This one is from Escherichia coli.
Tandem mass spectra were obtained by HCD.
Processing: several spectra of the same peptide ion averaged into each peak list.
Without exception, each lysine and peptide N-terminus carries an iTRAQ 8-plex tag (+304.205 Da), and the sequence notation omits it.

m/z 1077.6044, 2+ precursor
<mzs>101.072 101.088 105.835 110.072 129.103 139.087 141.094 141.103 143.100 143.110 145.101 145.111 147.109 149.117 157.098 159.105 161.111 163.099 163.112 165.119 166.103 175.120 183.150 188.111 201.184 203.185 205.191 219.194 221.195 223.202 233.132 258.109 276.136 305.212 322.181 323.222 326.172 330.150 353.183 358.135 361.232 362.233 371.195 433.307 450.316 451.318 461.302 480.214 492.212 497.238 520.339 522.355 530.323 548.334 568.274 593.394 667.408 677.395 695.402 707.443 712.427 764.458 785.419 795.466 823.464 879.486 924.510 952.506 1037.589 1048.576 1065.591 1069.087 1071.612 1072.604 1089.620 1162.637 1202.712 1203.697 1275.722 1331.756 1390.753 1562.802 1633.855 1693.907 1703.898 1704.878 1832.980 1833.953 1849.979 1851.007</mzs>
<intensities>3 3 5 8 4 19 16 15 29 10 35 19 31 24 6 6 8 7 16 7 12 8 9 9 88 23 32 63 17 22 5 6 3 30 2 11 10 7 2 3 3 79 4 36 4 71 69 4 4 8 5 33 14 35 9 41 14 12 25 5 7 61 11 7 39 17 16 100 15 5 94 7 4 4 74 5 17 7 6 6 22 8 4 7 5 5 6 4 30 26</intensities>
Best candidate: GVSFQELPIDGNAAK
Assignment confidence: firm, 99%
Elemental formula: C82[13C]14H156N24[15N]2O29
Calculated mass: 2153.1942 Da
Intensity explained: 61%
Species: Escherichia coli
Stretches of unproven order: none
Annotation: y1 +K 451.318, y2 +A 522.355, y3 +A 593.394, y4 +N 707.443, y5 +G 764.458, y6 +D 879.486, y8 +PI 1089.620, y9 +L 1202.712, y10 +E 1331.756, y13 +SFQ 1693.907, b1 +G 362.233, b2 +V 461.302, b3 +S 548.334, b4 +F 695.402, b5 +Q 823.464, b6 +E 952.506, b7 +L 1065.591, b8 +P 1162.637, b9 +I 1275.722, b10 +D 1390.753, b14 1703.898, y8-18 1071.612, y8-17 1072.604, b3-18 530.323, b4-18 677.395, b7-17 1048.576, a2 433.307, a3 520.339, a4 667.408, a5 795.466, a6 924.510, a7 1037.589, precursor-17^2+ 1069.087, int QE 258.109, int FQ 276.136, int PID 326.172, int QEL-18 353.183, int DGNA 358.135, int QEL 371.195, int SFQE 492.212, int PIDGN 497.238, int PIDGNA 568.274, immonium Q 101.072, cleaved tag 305.212, y9 M+1 1203.697, b14 M+1 1704.878